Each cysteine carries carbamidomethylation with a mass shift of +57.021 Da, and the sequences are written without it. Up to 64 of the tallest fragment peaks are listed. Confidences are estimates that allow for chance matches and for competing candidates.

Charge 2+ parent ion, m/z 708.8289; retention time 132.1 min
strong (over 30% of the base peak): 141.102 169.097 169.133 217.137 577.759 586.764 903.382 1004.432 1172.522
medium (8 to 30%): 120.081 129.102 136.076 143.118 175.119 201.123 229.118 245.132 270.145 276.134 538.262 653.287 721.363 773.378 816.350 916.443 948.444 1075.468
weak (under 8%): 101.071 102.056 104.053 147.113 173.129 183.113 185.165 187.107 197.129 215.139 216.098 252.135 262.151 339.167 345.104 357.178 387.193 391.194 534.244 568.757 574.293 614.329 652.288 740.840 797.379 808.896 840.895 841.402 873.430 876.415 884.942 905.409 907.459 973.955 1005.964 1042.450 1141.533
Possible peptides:
1) LMPATSYDFERS	very strong
Calculated monoisotopic mass: 1415.6391 Da
Mass error: +2.9 ppm
Explained intensity: 66%
Backbone bonds with an ion: 10 of 11
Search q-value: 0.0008
Precursor neutral mass: 1415.643 Da
Order not fixed by the main ion series: R11-S12
Peak identities: 102.056 -> E immonium | 104.053 -> M immonium | 120.081 -> F immonium | 136.076 -> Y immonium | 141.102 -> int(PA-CO) | 169.097 -> int(PA) | 217.137 -> a2 | 245.132 -> b2 | 252.135 -> int(PAT-H2O) | 262.151 -> y2 | 270.145 -> int(PAT) | 357.178 -> int(PATS) | 391.194 -> y3 | 538.262 -> y4 | 577.759 -> y10-H2O^2+ | 586.764 -> y10^2+ | 652.288 -> y11^2+ | 653.287 -> y5 | 816.350 -> y6 | 903.382 -> y7 | 1004.432 -> y8 | 1075.468 -> y9 | 1172.522 -> y10

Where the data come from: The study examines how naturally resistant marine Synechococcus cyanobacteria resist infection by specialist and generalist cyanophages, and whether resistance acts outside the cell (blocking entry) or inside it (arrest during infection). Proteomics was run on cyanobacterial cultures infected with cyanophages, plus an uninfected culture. Sample conditions: organism: Synechococcus; treatment: cyanophage infection. Protease for the digest: trypsin. Instrument and fragmentation method: Q Exactive, HCD.